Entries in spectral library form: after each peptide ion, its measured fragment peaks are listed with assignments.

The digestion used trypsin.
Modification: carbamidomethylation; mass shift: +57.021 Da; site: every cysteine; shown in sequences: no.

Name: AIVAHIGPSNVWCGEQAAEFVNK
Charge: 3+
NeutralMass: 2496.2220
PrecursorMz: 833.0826
(185.1283,16) = b2
(200.1394,7)
(218.1498,45)
(227.1758,9)
(240.0980,13) = internal-EQ-H2O
(244.1294,7) = y2-NH3
(258.1088,25) = internal-EQ
(261.1557,40) = y2
(284.1975,7) = b3
(333.1794,10)
(347.1074,16)
(353.1811,6)
(359.2041,11)
(360.2263,15) = y3
(475.1615,6) = internal-CGEQ
(480.7693,9) = b10++
(492.2948,17) = b5
(507.2940,31) = y4
(530.3046,13) = b11++
(605.3765,30) = b6
(626.7847,7) = y11++
(636.3350,18) = y5
(662.3987,16) = b7
(703.3543,6) = b13++
(704.3744,7)
(705.3665,6)
(707.3732,33) = y6
(776.4090,9)
(778.4059,37) = y7
(815.4152,10)
(823.9230,45)
(846.4762,7) = b9
(847.4649,6)
(866.4370,10)
(875.4691,8)
(889.4433,14) = y8-NH3
(906.4688,18) = y8
(942.5204,7) = b10-H2O
(960.5272,53) = b10
(962.5180,7)
(1018.5174,8)
(1031.6060,12) = a11
(1032.5884,7)
(1035.5089,7) = y9
(1059.5944,100) = b11
(1074.5439,7)
(1075.5264,7)
(1077.5254,7)
(1092.5314,70) = y10
(1203.6270,8)
(1207.6272,8)
(1235.5404,8) = y11-NH3
(1245.6704,30) = b12
(1252.5640,54) = y11
(1277.6454,6)
(1294.6625,17)
(1324.6708,7)
(1333.6805,7)
(1405.6951,8) = b13
(1407.7200,13)
(1408.7493,7)
(1438.6412,23) = y12
(1447.7109,38)
(1518.7502,12)
P(correct): 99%

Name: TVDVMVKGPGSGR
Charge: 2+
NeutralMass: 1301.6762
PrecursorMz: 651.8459
(101.0713,12)
(110.0718,21)
(120.0811,57)
(129.1024,77)
(130.0865,12)
(136.0757,30)
(143.0822,5)
(143.1184,4)
(147.1128,35)
(171.1133,11)
(173.1285,56) = a2
(175.1189,30) = y1
(185.1648,5)
(186.0875,5)
(187.1091,8)
(191.1182,26)
(199.1811,15)
(201.1232,30) = b2
(219.1135,18)
(227.1760,9)
(246.1820,7)
(276.1657,10)
(316.1498,59) = b3
(346.1431,11) = internal-DVM
(375.2280,4)
(387.2269,15) = a4
(415.2195,34) = b4
(444.7384,9) = y9++
(470.2603,4)
(473.2507,20) = y5
(494.2748,31) = y10++
(500.2476,11)
(509.2666,8)
(512.2640,4)
(528.2507,14) = b5-H2O
(530.2684,100) = y6
(546.2598,23) = b5
(551.7877,42) = y11++
(574.3379,4)
(590.3058,4)
(592.2744,9)
(604.3259,4)
(619.3079,11)
(627.3195,9) = b6-H2O
(642.2961,5)
(642.8297,12)
(643.3326,16) = parent-NH3++
(658.3627,59) = y7
(660.3435,9)
(689.3643,13)
(757.4325,40) = y8
(803.4076,5)
(804.4066,19)
(805.4028,21)
(874.4448,5)
(876.4227,17)
(888.4708,49) = y9
(987.5439,5) = y10
(988.5356,9)
(999.4747,14)
(1000.4908,10)
(1075.5254,13)
(1102.5681,37) = y11
(1161.5385,14)
P(correct): 99%